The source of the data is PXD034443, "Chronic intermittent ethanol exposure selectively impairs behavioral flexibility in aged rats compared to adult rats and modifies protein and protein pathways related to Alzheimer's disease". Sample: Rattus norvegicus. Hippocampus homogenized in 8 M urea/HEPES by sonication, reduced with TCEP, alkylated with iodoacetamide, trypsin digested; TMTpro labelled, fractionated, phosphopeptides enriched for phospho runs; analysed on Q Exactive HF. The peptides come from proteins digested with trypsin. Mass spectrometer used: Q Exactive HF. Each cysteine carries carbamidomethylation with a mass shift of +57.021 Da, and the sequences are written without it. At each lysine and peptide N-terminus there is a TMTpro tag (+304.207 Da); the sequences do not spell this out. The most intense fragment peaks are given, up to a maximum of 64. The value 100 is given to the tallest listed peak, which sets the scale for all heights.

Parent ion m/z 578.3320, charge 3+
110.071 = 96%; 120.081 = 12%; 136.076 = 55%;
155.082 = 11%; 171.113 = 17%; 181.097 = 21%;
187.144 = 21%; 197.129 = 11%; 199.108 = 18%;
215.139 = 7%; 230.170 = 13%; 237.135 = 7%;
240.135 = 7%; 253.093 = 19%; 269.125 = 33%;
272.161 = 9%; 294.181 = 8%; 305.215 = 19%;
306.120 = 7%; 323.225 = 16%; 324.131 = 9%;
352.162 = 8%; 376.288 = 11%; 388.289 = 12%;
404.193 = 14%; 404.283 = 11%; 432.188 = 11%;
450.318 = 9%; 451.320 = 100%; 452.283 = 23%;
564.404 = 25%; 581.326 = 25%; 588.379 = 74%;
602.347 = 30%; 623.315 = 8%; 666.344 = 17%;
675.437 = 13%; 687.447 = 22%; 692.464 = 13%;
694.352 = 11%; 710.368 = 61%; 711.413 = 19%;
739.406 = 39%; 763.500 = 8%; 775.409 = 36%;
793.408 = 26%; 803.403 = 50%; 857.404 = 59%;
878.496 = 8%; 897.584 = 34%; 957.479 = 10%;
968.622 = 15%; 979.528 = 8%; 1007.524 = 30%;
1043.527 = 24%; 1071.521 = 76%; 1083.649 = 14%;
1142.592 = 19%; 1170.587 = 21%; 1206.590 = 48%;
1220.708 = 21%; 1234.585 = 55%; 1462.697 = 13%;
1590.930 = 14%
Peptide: FEEM[Oxidation]IAQIK, 99%
Calculated monoisotopic mass: 1731.9726 Da; Mass error: +0.9 ppm; Matched intensity: 25%; Backbone bonds with an ion: 8 of 8; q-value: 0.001; Protein match: T-complex protein 1 subunit epsilon (Cct5, Q68FQ0); Location: 285-293; Protein's organism: Rattus norvegicus; Measured neutral mass: 1731.974 Da; Residues the ladder does not order: none
Fragment matches: y1 at 451.320, y2 at 564.404, y3 at 692.464, y4 at 763.500, b1 at 452.283, b2 at 581.326, b3 at 710.368, b4 at 857.404, y3-NH3 at 675.437, b4-CH4SO at 793.408, immonium F at 120.081, cleaved tag at 305.215